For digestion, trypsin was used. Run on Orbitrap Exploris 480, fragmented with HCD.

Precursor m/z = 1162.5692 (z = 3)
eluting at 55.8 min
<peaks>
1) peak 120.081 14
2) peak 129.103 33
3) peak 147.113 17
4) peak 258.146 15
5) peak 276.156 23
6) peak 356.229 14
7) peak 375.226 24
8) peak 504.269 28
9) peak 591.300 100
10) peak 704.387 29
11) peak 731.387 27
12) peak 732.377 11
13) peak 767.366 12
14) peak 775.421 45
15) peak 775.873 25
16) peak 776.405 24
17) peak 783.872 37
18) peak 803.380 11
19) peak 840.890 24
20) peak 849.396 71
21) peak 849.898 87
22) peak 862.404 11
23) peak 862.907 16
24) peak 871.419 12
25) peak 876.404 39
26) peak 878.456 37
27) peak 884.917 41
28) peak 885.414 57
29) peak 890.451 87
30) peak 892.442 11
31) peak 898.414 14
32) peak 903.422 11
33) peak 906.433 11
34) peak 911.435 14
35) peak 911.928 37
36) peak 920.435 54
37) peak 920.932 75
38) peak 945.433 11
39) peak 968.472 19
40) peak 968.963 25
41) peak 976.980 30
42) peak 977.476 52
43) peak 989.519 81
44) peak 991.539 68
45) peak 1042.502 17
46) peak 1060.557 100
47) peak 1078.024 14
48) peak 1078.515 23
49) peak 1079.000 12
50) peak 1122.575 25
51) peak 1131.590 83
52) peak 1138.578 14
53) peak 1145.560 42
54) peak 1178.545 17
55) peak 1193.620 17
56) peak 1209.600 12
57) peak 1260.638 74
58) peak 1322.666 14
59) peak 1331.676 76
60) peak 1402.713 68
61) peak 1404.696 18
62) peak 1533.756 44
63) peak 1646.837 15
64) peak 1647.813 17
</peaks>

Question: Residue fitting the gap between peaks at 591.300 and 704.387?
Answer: The gap is 113.087, which matches leucine or isoleucine (L/I), residue mass 113.084.

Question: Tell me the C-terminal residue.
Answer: That is lysine (K).

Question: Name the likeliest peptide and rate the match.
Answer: KGVAGGNFFIMAENNM(ox)AALMAAEAAVDAISEVEK
Assignment confidence: secure

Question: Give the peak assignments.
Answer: immonium F (120.081); y1-H2O (129.103); y1 (147.113); y2-H2O (258.146); y2 (276.156); b4 (356.229); y3 (375.226); y4 (504.269); y5 (591.300); y6 (704.387); b8 (731.387); y7 (775.421); b15++ (775.873); b16-NH3++ (840.890); b16++ (849.396); b16++ M+1 (849.898); b17-NH3++ (876.404); b9 (878.456); b17++ (884.917); b17++ M+1 (885.414); y8 (890.451); b18-H2O++ (911.435); b18-NH3++ (911.928); b18++ (920.435); b18++ M+1 (920.932); y19++ (968.472); b19++ (976.980); b19++ M+1 (977.476); y9 (989.519); b10 (991.539); b20++ (1042.502); y10 (1060.557); b21++ (1078.024); b11 (1122.575); y11 (1131.590); b12 (1193.620); y12 (1260.638); b13 (1322.666); y13 (1331.676); y14 (1402.713); y15 (1533.756); y16 (1646.837)

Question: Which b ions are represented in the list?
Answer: b4, b8, b9, b10, b11, b12, b13, b15, b16, b17, b18, b19, b20 and b21.

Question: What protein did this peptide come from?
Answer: Formylmethanofuran--tetrahydromethanopterin formyltransferase (ftr, Q6LWU5, Methanococcus maripaludis), residues 162 to 195.

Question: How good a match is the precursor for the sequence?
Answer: The error is +5.2 ppm, given a calculated m/z of 1162.5632.